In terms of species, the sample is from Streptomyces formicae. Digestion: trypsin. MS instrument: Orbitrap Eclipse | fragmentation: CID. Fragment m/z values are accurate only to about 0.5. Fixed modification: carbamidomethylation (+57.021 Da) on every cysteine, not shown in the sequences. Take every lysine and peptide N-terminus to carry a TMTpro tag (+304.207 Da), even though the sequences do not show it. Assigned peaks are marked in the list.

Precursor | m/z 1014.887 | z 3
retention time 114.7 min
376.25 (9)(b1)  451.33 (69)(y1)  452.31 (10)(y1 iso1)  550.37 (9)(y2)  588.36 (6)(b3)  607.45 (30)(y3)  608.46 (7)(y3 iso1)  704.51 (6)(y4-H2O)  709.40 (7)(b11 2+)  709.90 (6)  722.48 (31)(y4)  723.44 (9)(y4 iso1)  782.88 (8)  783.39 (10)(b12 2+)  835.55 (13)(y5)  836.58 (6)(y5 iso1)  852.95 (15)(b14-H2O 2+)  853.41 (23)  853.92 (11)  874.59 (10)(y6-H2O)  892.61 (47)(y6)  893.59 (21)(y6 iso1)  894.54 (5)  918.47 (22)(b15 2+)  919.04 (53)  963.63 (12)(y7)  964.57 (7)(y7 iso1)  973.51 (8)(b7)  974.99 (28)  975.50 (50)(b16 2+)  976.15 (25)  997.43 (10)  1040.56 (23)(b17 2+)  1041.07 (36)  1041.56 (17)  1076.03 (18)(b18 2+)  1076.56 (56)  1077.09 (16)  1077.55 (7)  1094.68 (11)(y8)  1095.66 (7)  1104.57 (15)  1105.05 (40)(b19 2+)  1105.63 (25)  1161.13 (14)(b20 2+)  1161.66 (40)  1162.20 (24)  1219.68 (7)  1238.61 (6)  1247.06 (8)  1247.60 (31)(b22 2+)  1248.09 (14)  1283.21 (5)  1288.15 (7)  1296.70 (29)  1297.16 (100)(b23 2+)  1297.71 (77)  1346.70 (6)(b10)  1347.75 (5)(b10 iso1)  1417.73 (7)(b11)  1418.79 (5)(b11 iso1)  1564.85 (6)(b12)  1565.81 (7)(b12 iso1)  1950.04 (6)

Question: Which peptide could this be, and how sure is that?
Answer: APDPSSNPYLAFSALLMAGLDGVK
Match confidence: 99%
Alternatives: nothing close

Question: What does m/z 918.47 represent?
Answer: You are looking at b15 2+ at m/z 918.47, which corresponds to the first 15 residues (APDPSSNPYLAFSAL), charge 2+.

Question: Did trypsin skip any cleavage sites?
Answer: None present.

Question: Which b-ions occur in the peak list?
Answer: b1, b3, b7, b10, b11, b12, b15, b16, b17, b18, b19, b20, b22 and b23.

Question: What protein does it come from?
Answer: Glutamine synthetase (KY5_2186, A0A291Q6Z0), residues 361 to 384.